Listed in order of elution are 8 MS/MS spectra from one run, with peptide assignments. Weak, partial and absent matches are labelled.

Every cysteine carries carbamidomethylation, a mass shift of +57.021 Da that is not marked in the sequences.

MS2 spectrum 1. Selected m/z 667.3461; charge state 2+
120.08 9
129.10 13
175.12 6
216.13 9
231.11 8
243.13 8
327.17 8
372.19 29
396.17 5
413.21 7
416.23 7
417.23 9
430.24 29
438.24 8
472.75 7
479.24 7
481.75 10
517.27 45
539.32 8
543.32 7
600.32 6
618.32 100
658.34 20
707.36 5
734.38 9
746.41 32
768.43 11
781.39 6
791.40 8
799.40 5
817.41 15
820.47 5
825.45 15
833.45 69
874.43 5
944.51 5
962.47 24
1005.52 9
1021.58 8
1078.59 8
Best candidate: [Gln->pyro-Glu]-QFLESKTSPSAR (confidence 90%)
Elemental formula: C58H92N16O20
Assignments: {"120.08": "imm F", "175.12": "y1", "216.13": "internal SK", "231.11": "a2", "243.13": "internal LE", "372.19": "b3", "413.21": "y4-NH3", "417.23": "y8^2", "430.24": "y4", "472.75": "y9-H2O^2", "481.75": "y9^2", "517.27": "y5", "600.32": "y6-H2O", "618.32": "y6", "658.34": "p-H2O^2", "746.41": "y7", "799.40": "b7-H2O", "817.41": "b7", "833.45": "y8", "962.47": "y9"}

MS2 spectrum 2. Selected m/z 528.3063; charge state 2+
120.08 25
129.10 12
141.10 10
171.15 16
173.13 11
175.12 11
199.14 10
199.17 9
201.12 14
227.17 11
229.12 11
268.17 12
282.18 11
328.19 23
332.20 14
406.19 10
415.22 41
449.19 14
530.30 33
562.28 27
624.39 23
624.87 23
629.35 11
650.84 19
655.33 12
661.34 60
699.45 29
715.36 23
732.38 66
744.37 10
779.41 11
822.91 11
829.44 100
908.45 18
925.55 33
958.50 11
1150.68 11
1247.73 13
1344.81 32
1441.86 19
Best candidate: LIPAVINCR (confidence 50%) / LIPAVLNCR (confidence 50%)
Leucine and isoleucine cannot be told apart here.
Assignments (best match): {"175.12": "y1", "227.17": "b2", "268.17": "internal PAV", "282.18": "internal IPA", "415.22": "y7^2", "449.19": "y3", "562.28": "y4", "661.34": "y5", "715.36": "y6-NH3", "732.38": "y6", "829.44": "y7"}

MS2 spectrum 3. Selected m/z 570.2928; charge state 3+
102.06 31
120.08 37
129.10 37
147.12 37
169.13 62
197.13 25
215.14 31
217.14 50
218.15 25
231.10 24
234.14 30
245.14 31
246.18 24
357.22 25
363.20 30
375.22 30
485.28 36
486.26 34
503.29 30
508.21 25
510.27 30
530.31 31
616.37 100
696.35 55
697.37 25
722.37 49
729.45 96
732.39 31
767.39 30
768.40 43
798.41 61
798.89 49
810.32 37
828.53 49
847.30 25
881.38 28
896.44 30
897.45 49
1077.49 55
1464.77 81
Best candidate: TEYNSTNAVLLQEVK (confidence 99%)
Elemental formula: C74H121N19O27
Assignments: {"129.10": "y1-H2O", "147.12": "y1", "246.18": "y2", "357.22": "y3-H2O", "375.22": "y3", "485.28": "y4-H2O", "486.26": "y4-NH3", "503.29": "y4", "508.21": "b4", "616.37": "y5", "729.45": "y6", "810.32": "b7", "828.53": "y7", "881.38": "b8"}

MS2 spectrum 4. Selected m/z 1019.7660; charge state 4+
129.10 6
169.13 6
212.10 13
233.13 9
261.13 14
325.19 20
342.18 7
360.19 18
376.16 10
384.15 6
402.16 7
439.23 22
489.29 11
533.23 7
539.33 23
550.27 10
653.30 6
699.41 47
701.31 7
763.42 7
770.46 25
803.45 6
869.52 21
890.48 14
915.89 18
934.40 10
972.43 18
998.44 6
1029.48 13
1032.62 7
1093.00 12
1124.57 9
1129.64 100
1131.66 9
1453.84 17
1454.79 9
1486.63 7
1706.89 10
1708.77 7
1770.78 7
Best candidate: ITTM[Oxidation]CSSHGAHSTVQSEILQPVQNPNLPYVAPISGGLR (confidence 90%)
Elemental formula: C175H283N51O57S2
Source protein: Uncharacterized protein lgals4 isoform X1 (lgals4, A0A9R0BD24)
Assignments: {"212.10": "internal NP", "325.19": "internal QPV", "360.19": "internal PYV", "439.23": "internal PVQN", "489.29": "y5", "699.41": "y7", "770.46": "y8", "869.52": "y9", "915.89": "b17^2", "972.43": "b18^2", "998.44": "b10-CH4SO", "1093.00": "b20^2", "1129.64": "y11", "1453.84": "y14", "1486.63": "b14"}

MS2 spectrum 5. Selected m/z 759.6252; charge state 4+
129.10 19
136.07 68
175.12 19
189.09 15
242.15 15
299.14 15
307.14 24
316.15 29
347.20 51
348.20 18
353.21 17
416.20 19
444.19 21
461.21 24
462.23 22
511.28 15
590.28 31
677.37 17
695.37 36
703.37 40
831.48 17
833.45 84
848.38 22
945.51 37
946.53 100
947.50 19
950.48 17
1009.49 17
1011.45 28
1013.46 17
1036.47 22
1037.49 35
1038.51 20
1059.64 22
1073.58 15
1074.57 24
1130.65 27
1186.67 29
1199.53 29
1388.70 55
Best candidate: TSPSARDYSAYYATISDLQNKIQDATR (confidence 99%)
Elemental formula: C130H203N37O47
Assignments: {"136.07": "imm Y", "175.12": "y1", "189.09": "b2", "316.15": "internal ISD", "347.20": "y3", "462.23": "y4", "590.28": "y5", "703.37": "y6", "831.48": "y7", "945.51": "y8", "1036.47": "b10", "1037.49": "b19-NH3^2", "1073.58": "y9", "1186.67": "y10", "1199.53": "b11", "1388.70": "y12"}

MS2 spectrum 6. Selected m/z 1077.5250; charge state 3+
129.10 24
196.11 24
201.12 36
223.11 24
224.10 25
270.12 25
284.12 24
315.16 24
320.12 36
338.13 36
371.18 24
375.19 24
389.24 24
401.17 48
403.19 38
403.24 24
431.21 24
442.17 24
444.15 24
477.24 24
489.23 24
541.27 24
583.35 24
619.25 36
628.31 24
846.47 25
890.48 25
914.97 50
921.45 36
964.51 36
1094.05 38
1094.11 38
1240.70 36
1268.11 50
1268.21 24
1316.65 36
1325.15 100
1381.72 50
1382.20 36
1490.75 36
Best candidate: YSSMLNGYQMQVTGLEQQLGQLRSDLDR (confidence 90%)
Elemental formula: C136H220N40O47S2
Assignments: {"223.11": "a2", "320.12": "b3-H2O", "338.13": "b3", "914.97": "y16^2", "964.51": "y17^2", "1094.05": "y19^2", "1268.11": "y22^2", "1316.65": "y23-NH3^2", "1325.15": "y23^2", "1381.72": "y24^2", "1490.75": "y26^2"}

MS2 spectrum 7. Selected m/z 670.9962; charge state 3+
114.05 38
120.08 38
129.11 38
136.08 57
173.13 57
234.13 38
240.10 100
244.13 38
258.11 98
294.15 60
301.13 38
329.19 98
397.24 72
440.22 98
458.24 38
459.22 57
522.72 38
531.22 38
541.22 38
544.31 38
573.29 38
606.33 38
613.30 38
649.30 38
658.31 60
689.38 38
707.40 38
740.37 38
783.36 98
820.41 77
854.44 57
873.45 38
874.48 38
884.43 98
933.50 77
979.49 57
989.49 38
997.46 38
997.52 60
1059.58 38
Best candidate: [Acetyl]-ASGVTVDENVLTIFNDM[Oxidation]K (confidence 90%)
Elemental formula: C86H139N21O32S
Assignments: {"114.05": "b1", "120.08": "imm F", "240.10": "b3-H2O", "244.13": "internal SGV", "258.11": "b3", "294.15": "y2", "440.22": "b5-H2O", "459.22": "y4-CH4SO", "783.36": "y6", "884.43": "y7", "933.50": "y8-CH4SO", "979.49": "y8-H2O", "997.46": "b10-NH3", "997.52": "y8"}

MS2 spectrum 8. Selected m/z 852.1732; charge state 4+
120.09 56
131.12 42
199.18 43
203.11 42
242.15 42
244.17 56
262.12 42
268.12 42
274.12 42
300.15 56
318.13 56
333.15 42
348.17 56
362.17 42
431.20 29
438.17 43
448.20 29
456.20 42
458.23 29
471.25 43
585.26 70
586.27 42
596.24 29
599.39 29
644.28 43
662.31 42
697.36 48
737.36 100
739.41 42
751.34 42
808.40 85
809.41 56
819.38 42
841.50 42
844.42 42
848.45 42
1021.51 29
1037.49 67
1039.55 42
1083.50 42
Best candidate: QISASDLFSSAAFGGKDLM[Oxidation]FSDATTELIELPK (confidence 60%) / another sequence or form (confidence 40%)
Assignments: {"242.15": "b2", "244.17": "y2", "585.26": "b6-NH3", "599.39": "y5", "697.36": "b7-H2O", "841.50": "y7", "844.42": "b8-H2O"}

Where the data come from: Derived from Cyprinus carpio. The sample: material: skin mucus; treatment: non-exposed control; group: non-exposed control. The enzyme used for digestion was trypsin. Run on TripleTOF 5600.